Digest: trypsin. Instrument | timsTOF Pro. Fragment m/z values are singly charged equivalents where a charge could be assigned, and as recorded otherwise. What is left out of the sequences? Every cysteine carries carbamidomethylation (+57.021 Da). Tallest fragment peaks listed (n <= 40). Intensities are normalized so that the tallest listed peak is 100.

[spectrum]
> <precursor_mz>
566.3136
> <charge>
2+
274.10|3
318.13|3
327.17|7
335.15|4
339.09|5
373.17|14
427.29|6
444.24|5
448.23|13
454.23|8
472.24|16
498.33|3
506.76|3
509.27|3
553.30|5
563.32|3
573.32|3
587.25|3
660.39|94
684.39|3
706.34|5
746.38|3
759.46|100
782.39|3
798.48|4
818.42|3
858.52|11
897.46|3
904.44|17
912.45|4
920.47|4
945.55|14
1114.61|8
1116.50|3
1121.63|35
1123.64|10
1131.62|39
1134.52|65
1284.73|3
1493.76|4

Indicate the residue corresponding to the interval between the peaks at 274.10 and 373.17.
A residue mass of 99.07, that of valine (V), matches the observed gap of 99.07.

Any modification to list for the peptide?
Modifications to report: none.

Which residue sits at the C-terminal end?
Arginine, R.

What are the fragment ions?
335.15 y2 +CR, 448.23 y3 +L, 660.39 y5 +VL, 759.46 y6 +V, 858.52 y7 +V, 945.55 y8 +S, 274.10 b3 +ADS, 373.17 b4 +V, 472.24 b5 +V, 684.39 b7 +VL, 454.23 b5-H2O, 553.30 b6-H2O, 444.24 a5, 1131.62 parent

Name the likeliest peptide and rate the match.
1. ADSVVVLLCR	0.99

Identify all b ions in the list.
b3, b4, b5 and b7.

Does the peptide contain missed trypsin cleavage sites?
No site was missed.